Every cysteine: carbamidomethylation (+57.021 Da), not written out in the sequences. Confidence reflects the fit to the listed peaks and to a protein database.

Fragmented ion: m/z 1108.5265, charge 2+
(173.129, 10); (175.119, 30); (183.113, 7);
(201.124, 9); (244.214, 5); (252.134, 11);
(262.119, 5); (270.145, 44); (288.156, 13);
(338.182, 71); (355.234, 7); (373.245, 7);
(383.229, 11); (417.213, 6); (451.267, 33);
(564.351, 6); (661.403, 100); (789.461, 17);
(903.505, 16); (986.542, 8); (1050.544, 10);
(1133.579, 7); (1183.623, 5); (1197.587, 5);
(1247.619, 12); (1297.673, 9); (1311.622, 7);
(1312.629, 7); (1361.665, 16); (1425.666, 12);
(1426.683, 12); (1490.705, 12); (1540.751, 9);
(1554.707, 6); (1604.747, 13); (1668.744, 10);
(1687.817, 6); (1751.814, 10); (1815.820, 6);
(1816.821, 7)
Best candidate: LSSIFNENNM(+15.99)M(+15.99)NQPLIYR
Confidence in the match: confident
PTMs: oxidation on M10 and oxidation on M11; Calculated monoisotopic mass: 2215.0402 Da; Matched intensity: 86%; Bond coverage: 15 of 17; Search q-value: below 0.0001; Measured neutral mass: 2215.038 Da; Residues whose order the peaks leave open: L1-S2, N9-M10
Annotation: 175.119 is y1, 338.182 is y2, 451.267 is y3, 564.351 is y4, 661.403 is y5, 789.461 is y6, 903.505 is y7, 1050.544 is y8, 1311.622 is y10, 1425.666 is y11, 1554.707 is y12, 1668.744 is y13, 1815.820 is y14, 201.124 is b2, 288.156 is b3, 986.542 is y8-CH4SO, 1133.579 is y9-CH4SO, 1247.619 is y10-CH4SO, 1361.665 is y11-CH4SO, 1490.705 is y12-CH4SO, 1604.747 is y13-CH4SO, 1751.814 is y14-CH4SO, 183.113 is b2-H2O, 270.145 is b3-H2O, 383.229 is b4-H2O, 173.129 is a2, 262.119 is internal-FN, 1312.629 is y10 13C, 1816.821 is y14 13C

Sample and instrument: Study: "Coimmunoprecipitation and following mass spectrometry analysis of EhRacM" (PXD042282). The biological source of the sample is Entamoeba histolytica HM-1:IMSS. Sample details: strain: HM-1:IMSS; material: trophozoites; genotype: HA-EhRacM overexpression; treatment: DSP crosslinking; medium: BIS medium; extract: anti-HA co-immunoprecipitation eluate. The proteins underwent trypsin digestion. Note that the instrument was Orbitrap Fusion Lumos.